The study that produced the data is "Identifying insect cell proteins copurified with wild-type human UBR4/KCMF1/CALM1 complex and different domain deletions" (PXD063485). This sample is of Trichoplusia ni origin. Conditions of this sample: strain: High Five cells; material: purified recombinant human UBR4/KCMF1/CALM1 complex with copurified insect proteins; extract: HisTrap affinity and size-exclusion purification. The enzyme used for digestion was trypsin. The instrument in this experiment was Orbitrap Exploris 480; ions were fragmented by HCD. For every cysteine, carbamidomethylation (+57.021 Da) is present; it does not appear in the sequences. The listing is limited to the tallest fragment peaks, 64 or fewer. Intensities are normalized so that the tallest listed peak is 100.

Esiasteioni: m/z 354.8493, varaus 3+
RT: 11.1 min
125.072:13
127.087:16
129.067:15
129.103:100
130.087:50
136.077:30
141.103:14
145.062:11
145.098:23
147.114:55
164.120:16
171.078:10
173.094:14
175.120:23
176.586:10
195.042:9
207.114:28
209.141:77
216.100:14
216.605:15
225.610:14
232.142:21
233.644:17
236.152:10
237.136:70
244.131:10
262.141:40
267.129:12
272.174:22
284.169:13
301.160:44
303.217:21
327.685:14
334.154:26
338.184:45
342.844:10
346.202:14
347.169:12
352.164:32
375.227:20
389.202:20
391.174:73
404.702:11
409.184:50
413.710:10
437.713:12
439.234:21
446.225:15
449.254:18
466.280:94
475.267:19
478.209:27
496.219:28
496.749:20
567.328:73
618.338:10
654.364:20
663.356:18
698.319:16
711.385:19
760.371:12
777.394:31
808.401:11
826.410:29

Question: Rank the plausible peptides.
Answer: HVN(deam)GSTYRK
Reliability: near certain, 99%

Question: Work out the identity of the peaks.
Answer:
129.10  y1-H2O
130.09  y1-NH3
136.08  Imm-Y
145.06  internal-GS
147.11  y1
176.59  b3²⁺
209.14  a2
233.64  y3²⁺
237.14  b2
284.17  y4²⁺
303.22  y2
327.69  y5²⁺
334.15  b3-H2O
352.16  b3
391.17  b4-H2O
404.70  y7-H2O²⁺
409.18  b4
413.71  y7²⁺
449.25  y3-NH3
466.28  y3
478.21  b5-H2O
496.22  b5
567.33  y4
654.36  y5
711.39  y6
808.40  y7-H2O
826.41  y7

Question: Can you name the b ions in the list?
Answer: b2, b3, b4 and b5.

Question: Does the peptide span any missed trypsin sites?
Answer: Cleavage did not occur after R8; the total is 1.

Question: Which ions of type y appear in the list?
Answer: y1, y2, y3, y4, y5, y6 and y7.